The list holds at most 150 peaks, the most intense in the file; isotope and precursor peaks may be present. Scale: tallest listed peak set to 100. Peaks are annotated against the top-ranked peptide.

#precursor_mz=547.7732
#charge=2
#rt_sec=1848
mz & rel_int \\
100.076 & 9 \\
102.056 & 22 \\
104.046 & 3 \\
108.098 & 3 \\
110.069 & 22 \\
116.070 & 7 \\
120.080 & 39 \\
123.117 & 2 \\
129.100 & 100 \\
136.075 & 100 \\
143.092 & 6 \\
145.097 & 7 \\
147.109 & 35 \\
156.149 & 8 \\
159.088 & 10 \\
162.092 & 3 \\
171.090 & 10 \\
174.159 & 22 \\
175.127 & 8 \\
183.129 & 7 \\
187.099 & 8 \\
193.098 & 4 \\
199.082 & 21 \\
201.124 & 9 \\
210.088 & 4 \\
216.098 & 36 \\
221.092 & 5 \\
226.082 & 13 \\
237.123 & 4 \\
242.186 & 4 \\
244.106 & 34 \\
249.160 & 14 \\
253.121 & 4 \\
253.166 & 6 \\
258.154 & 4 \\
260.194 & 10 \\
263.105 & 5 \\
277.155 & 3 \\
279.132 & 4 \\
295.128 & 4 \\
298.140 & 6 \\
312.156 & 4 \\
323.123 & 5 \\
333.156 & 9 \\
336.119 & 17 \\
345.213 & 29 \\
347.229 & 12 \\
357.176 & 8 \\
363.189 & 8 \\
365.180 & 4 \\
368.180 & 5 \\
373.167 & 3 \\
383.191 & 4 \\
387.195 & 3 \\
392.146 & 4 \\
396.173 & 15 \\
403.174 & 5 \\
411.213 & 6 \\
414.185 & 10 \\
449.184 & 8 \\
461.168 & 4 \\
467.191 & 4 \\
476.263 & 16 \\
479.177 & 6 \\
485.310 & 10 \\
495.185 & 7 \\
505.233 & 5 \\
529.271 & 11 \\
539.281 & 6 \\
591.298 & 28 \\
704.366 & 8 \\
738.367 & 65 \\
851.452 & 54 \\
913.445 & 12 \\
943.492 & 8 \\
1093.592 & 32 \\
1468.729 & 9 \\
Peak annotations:
- y2, 260.194
- y3, 347.229
- y5, 591.298
- y6, 738.367
- y7, 851.452
- b3, 357.176
- y2-H2O, 242.186
- b2-H2O, 226.082
- a2, 216.098
- int(FDE), 392.146
- int(FDES), 479.177
- E immonium, 102.056
- F immonium, 120.080
Ranked matches:
1. NELFDESLK [high]
PTMs: none
Chemical formula: C48H75N11O18
Calculated monoisotopic mass: 1093.5292 Da
Mass error: +2.5 ppm
Matched intensity: 28%
Cleavages seen: 5 of 8
Neutral mass: 1093.532 Da

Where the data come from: Protease: trypsin.